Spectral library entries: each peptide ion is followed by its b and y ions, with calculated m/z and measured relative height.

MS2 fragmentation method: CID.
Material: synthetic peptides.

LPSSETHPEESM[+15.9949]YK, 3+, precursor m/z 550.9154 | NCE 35
  mass 211.144; ab 8; label b2
  mass 450.194; ab 35; label y7++
  mass 569.248; ab 8; label y9++
  mass 633.769; ab 4; label y10++
  mass 677.285; ab 12; label y11++
  mass 720.801; ab 100; label y12++
  mass 752.357; ab 8; label b7
  mass 769.327; ab 63; label y13++
  mass 899.382; ab 10; label y7

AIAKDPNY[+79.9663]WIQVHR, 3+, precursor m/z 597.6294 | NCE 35
  mass 175.119; ab 4; label y1
  mass 185.128; ab 3; label b2
  mass 256.166; ab 2; label b3
  mass 270.156; ab 3; label y4++
  mass 312.178; ab 14; label y2
  mass 326.698; ab 6; label y5++
  mass 355.695; ab 2; label b7++
  mass 384.261; ab 4; label b4
  mass 411.246; ab 22; label y3
  mass 419.738; ab 8; label y6++
  mass 477.210; ab 13; label b8++
  mass 499.287; ab 22; label b5
  mass 539.305; ab 60; label y4
  mass 541.253; ab 8; label y7++
  mass 570.250; ab 27; label b9++
  mass 626.792; ab 6; label b10++
  mass 646.800; ab 62; label y9++
  mass 652.389; ab 23; label y5
  mass 690.821; ab 6; label b11++
  mass 704.314; ab 23; label y10++
  mass 710.383; ab 5; label b7
  mass 740.355; ab 5; label b12++
  mass 768.361; ab 17; label y11++
  mass 803.880; ab 100; label y12++
  mass 808.885; ab 9; label b13++
  mass 838.468; ab 25; label y6
  mass 860.422; ab 2; label y13++
  mass 953.413; ab 20; label b8
  mass 1081.498; ab 1; label y7
  mass 1139.492; ab 11; label b9
  mass 1252.576; ab 4; label b10
  mass 1292.594; ab 2; label y9

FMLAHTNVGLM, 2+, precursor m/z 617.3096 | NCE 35
  mass 263.142; ab 9; label y2
  mass 279.116; ab 13; label b2
  mass 320.164; ab 11; label y3
  mass 392.200; ab 4; label b3
  mass 408.197; ab 2; label b7++
  mass 419.232; ab 9; label y4
  mass 421.713; ab 1; label y8++
  mass 457.731; ab 3; label b8++
  mass 463.237; ab 6; label b4
  mass 478.255; ab 8; label y9++
  mass 486.242; ab 23; label b9++
  mass 533.275; ab 3; label y5
  mass 542.784; ab 100; label b10++
  mass 543.775; ab 58; label y10++
  mass 600.296; ab 18; label b5
  mass 634.323; ab 5; label y6
  mass 701.344; ab 3; label b6
  mass 771.382; ab 9; label y7
  mass 815.387; ab 15; label b7
  mass 842.419; ab 14; label y8
  mass 914.455; ab 71; label b8
  mass 955.503; ab 44; label y9
  mass 971.477; ab 46; label b9
  mass 1084.561; ab 64; label b10
  mass 1086.543; ab 4; label y10

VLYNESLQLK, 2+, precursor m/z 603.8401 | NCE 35
  mass 213.160; ab 20; label b2
  mass 260.197; ab 10; label y2
  mass 294.689; ab 2; label y5++
  mass 376.223; ab 7; label b3
  mass 388.255; ab 10; label y3
  mass 490.266; ab 6; label b4
  mass 497.764; ab 57; label y8++
  mass 501.340; ab 11; label y4
  mass 554.306; ab 14; label y9++
  mass 588.372; ab 31; label y5
  mass 619.309; ab 7; label b5
  mass 706.341; ab 2; label b6
  mass 717.414; ab 19; label y6
  mass 819.425; ab 3; label b7
  mass 831.457; ab 39; label y7
  mass 947.483; ab 7; label b8
  mass 994.520; ab 100; label y8
  mass 1060.567; ab 7; label b9
  mass 1107.604; ab 3; label y9

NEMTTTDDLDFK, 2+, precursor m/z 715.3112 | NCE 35
  mass 244.093; ab 24; label b2
  mass 294.181; ab 13; label y2
  mass 375.133; ab 29; label b3
  mass 376.677; ab 5; label y6++
  mass 409.208; ab 14; label y3
  mass 476.181; ab 22; label b4
  mass 522.292; ab 8; label y4
  mass 528.248; ab 2; label y9++
  mass 577.229; ab 5; label b5
  mass 593.768; ab 9; label y10++
  mass 637.319; ab 10; label y5
  mass 658.290; ab 6; label y11++
  mass 678.276; ab 7; label b6
  mass 752.346; ab 23; label y6
  mass 793.303; ab 3; label b7
  mass 853.394; ab 38; label y7
  mass 908.330; ab 6; label b8
  mass 954.441; ab 67; label y8
  mass 1021.414; ab 8; label b9
  mass 1055.489; ab 100; label y9
  mass 1136.441; ab 16; label b10
  mass 1186.530; ab 89; label y10
  mass 1283.510; ab 7; label b11

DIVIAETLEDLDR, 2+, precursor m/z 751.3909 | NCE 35
  mass 229.118; ab 8; label b2
  mass 290.146; ab 19; label y2
  mass 328.187; ab 35; label b3
  mass 403.230; ab 12; label y3
  mass 441.271; ab 27; label b4
  mass 512.308; ab 26; label b5
  mass 518.257; ab 65; label y4
  mass 531.259; ab 1; label y9++
  mass 587.801; ab 5; label y10++
  mass 637.335; ab 19; label y11++
  mass 641.350; ab 28; label b6
  mass 647.299; ab 100; label y5
  mass 693.877; ab 3; label y12++
  mass 742.398; ab 91; label b7
  mass 760.384; ab 40; label y6
  mass 855.482; ab 40; label b8
  mass 861.431; ab 45; label y7
  mass 984.525; ab 45; label b9
  mass 990.474; ab 61; label y8
  mass 1061.511; ab 82; label y9
  mass 1099.552; ab 15; label b10
  mass 1174.595; ab 40; label y10
  mass 1212.636; ab 30; label b11
  mass 1273.663; ab 9; label y11
  mass 1327.663; ab 7; label b12

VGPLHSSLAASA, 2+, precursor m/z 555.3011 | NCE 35
  mass 177.087; ab 21; label y2
  mass 248.124; ab 12; label y3
  mass 254.150; ab 1; label b3
  mass 319.161; ab 7; label y4
  mass 339.682; ab 3; label b7++
  mass 367.234; ab 2; label b4
  mass 396.224; ab 2; label b8++
  mass 428.730; ab 2; label y9++
  mass 432.245; ab 23; label y5
  mass 467.261; ab 100; label b10++
  mass 477.256; ab 28; label y10++
  mass 504.293; ab 17; label b5
  mass 505.767; ab 9; label y11++
  mass 510.777; ab 77; label b11++
  mass 519.277; ab 4; label y6
  mass 591.325; ab 5; label b6
  mass 606.309; ab 5; label y7
  mass 678.357; ab 7; label b7
  mass 743.368; ab 5; label y8
  mass 791.441; ab 28; label b8
  mass 862.478; ab 54; label b9
  mass 933.515; ab 92; label b10
  mass 953.505; ab 2; label y10

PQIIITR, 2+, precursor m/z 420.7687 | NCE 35
  mass 175.119; ab 5; label y1
  mass 226.119; ab 57; label b2
  mass 276.167; ab 6; label y2
  mass 339.203; ab 28; label b3
  mass 372.242; ab 2; label y6++
  mass 389.251; ab 17; label y3
  mass 452.287; ab 6; label b4
  mass 502.335; ab 47; label y4
  mass 565.371; ab 3; label b5
  mass 615.419; ab 100; label y5
  mass 666.419; ab 1; label b6
  mass 743.477; ab 10; label y6

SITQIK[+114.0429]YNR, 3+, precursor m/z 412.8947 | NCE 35
  mass 201.123; ab 9; label b2
  mass 289.162; ab 2; label y2
  mass 347.685; ab 14; label y4++
  mass 393.229; ab 4; label b6++
  mass 404.227; ab 4; label y5++
  mass 452.225; ab 12; label y3
  mass 468.257; ab 1; label y6++
  mass 518.780; ab 100; label y7++
  mass 543.314; ab 2; label b5
  mass 694.363; ab 1; label y4
  mass 807.447; ab 2; label y5

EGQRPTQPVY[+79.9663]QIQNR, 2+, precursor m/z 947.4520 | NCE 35
  mass 289.162; ab 4; label y2
  mass 399.199; ab 3; label b7++
  mass 417.220; ab 11; label y3
  mass 471.231; ab 16; label b4
  mass 500.734; ab 3; label y7++
  mass 530.305; ab 7; label y4
  mass 658.363; ab 5; label y5
  mass 669.331; ab 6; label b6
  mass 682.803; ab 1; label b11++
  mass 712.340; ab 4; label y11++
  mass 790.391; ab 25; label y12++
  mass 797.390; ab 33; label b7
  mass 803.375; ab 1; label b13++
  mass 854.420; ab 7; label y13++
  mass 860.396; ab 1; label b14++
  mass 882.931; ab 83; label y14++
  mass 894.443; ab 10; label b8
  mass 901.393; ab 20; label y6
  mass 993.511; ab 6; label b9
  mass 1000.461; ab 1; label y7
  mass 1097.514; ab 100; label y8
  mass 1225.573; ab 5; label y9
  mass 1326.620; ab 2; label y10
  mass 1364.599; ab 2; label b11
  mass 1423.673; ab 64; label y11
  mass 1477.683; ab 3; label b12
  mass 1605.742; ab 2; label b13
  mass 1719.785; ab 4; label b14

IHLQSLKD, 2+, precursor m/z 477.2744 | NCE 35
  mass 251.150; ab 61; label b2
  mass 262.140; ab 14; label y2
  mass 346.708; ab 2; label b6++
  mass 364.234; ab 22; label b3
  mass 375.224; ab 4; label y3
  mass 410.756; ab 7; label b7++
  mass 420.732; ab 82; label y7++
  mass 462.256; ab 12; label y4
  mass 492.293; ab 8; label b4
  mass 579.325; ab 7; label b5
  mass 590.314; ab 15; label y5
  mass 692.409; ab 54; label b6
  mass 703.398; ab 100; label y6
  mass 820.504; ab 3; label b7
  mass 840.457; ab 3; label y7

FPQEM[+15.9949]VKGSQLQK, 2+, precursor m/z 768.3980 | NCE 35
  mass 275.171; ab 7; label y2
  mass 330.687; ab 2; label y6++
  mass 373.187; ab 5; label b3
  mass 388.255; ab 23; label y3
  mass 438.718; ab 5; label b7++
  mass 444.269; ab 2; label y8++
  mass 467.229; ab 5; label b8++
  mass 502.230; ab 23; label b4
  mass 510.745; ab 7; label b9++
  mass 516.314; ab 9; label y4
  mass 574.774; ab 2; label b10++
  mass 582.308; ab 5; label y10++
  mass 603.346; ab 16; label y5
  mass 631.316; ab 9; label b11++
  mass 646.337; ab 30; label y11++
  mass 649.265; ab 23; label b5
  mass 660.367; ab 70; label y6
  mass 695.345; ab 100; label b12++
  mass 748.333; ab 34; label b6
  mass 788.462; ab 34; label y7
  mass 876.428; ab 25; label b7
  mass 887.531; ab 16; label y8
  mass 933.450; ab 5; label b8
  mass 1020.482; ab 9; label b9
  mass 1034.566; ab 23; label y9
  mass 1148.541; ab 11; label b10
  mass 1163.609; ab 20; label y10
  mass 1261.625; ab 16; label b11
  mass 1291.667; ab 11; label y11
  mass 1388.720; ab 5; label y12
  mass 1389.683; ab 7; label b12

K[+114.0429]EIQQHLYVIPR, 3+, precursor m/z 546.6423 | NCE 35
  mass 175.119; ab 3; label y1
  mass 272.172; ab 8; label y2
  mass 371.198; ab 2; label b5++
  mass 372.188; ab 12; label b2
  mass 380.739; ab 2; label y6++
  mass 385.256; ab 14; label y3
  mass 439.728; ab 42; label b6++
  mass 449.269; ab 16; label y7++
  mass 484.324; ab 37; label y4
  mass 485.272; ab 23; label b3
  mass 496.270; ab 39; label b7++
  mass 513.298; ab 8; label y8++
  mass 577.327; ab 23; label y9++
  mass 613.330; ab 8; label b4
  mass 627.336; ab 11; label b9++
  mass 633.870; ab 66; label y10++
  mass 647.388; ab 100; label y5
  mass 683.878; ab 6; label b10++
  mass 698.391; ab 22; label y11++
  mass 732.404; ab 3; label b11++
  mass 741.389; ab 9; label b5
  mass 760.472; ab 33; label y6
  mass 878.448; ab 7; label b6
  mass 897.531; ab 4; label y7
  mass 991.532; ab 1; label b7
  mass 1025.589; ab 2; label y8